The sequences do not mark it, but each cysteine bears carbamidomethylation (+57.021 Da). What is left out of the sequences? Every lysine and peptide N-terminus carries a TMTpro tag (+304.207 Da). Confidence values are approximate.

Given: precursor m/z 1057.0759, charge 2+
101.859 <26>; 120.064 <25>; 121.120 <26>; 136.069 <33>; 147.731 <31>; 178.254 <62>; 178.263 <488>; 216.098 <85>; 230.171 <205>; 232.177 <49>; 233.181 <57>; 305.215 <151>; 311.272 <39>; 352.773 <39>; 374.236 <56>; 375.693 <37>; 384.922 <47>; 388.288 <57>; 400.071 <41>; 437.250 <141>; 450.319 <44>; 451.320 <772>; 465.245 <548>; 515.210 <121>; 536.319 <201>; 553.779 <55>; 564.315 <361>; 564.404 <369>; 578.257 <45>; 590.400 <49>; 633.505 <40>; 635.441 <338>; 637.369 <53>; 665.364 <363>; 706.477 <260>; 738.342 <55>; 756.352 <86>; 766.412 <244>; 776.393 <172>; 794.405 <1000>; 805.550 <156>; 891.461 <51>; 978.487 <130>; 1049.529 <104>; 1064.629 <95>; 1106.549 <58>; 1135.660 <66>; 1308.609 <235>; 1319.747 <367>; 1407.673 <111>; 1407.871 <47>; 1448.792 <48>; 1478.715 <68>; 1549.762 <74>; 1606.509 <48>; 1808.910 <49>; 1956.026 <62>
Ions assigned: 451.320 y1+, 564.404 y2+, 635.441 y3+, 706.477 y4+, 805.550 y5+, 1064.629 y8+, 1135.660 y9+, 1319.747 y11+, 1448.792 y12+, 465.245 b1+, 564.315 b2+, 665.364 b3+, 794.405 b4+, 891.461 b5+, 978.487 b6+, 1049.529 b7+, 1106.549 b8+, 1308.609 b10+, 1407.673 b11+, 1478.715 b12+, 1549.762 b13+, 766.412 y13-H2O++, 776.393 b4-H2O+, 437.250 a1+, 536.319 a2+, 637.369 a3+, 216.098 internal SAG, 515.210 internal PSAGSD, 305.215 cleaved tag
Suggested sequence: CVTEPSAGSDVAAIK
Chance of being right: 99%
Mods: only the fixed ones
Matched intensity: 78%
Taxon: Mus musculus

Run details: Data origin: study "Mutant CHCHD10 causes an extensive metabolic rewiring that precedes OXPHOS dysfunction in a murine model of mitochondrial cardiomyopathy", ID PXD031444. The analysed material came from Mus musculus. Conditions of this sample: material: heart. Proteolysis: trypsin. Mass spectrometer Orbitrap Fusion Lumos, fragmentation HCD.